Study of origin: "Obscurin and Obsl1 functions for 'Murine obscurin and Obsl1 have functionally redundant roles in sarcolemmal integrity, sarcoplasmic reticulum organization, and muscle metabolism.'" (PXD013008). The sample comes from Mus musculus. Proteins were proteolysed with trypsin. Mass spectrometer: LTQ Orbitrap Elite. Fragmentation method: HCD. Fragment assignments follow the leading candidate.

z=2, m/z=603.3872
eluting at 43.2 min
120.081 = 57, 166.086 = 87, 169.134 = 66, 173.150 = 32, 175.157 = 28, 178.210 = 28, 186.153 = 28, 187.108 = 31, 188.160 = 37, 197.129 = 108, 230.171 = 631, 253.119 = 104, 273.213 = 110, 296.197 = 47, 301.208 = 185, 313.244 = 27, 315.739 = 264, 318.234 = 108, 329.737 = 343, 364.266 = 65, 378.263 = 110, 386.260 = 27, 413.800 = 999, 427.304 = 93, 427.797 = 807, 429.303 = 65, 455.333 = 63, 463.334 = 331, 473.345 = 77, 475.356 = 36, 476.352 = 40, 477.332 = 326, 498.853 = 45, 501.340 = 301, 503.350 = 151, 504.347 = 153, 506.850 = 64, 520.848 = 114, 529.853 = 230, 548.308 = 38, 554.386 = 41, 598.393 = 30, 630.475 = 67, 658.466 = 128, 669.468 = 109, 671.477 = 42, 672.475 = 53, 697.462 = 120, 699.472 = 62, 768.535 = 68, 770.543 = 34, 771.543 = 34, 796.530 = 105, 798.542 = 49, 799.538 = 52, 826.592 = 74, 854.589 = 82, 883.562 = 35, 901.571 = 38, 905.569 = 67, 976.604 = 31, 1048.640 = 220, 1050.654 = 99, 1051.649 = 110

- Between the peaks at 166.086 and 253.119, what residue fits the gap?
  It works out to 87.033, which fits serine (S) (residue mass 87.032).

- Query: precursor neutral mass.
  The expression (m/z − 1.00728) × 2 evaluates to 1204.760 Da.

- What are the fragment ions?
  [(166.086, "y1"), (253.119, "y2"), (548.308, "y5"), (905.569, "y6"), (301.208, "b1"), (658.466, "b2"), (854.589, "b4"), (427.797, "b4++"), (477.332, "b5++"), (520.848, "b6++"), (273.213, "a1"), (630.475, "a2"), (826.592, "a4"), (296.197, "int(PVV)"), (554.386, "int(K[+229.1629]PV)"), (120.081, "immonium F"), (230.171, "tag ion")]

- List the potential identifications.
  [+229.1629]-AK[+229.1629]PVVSF [0.90]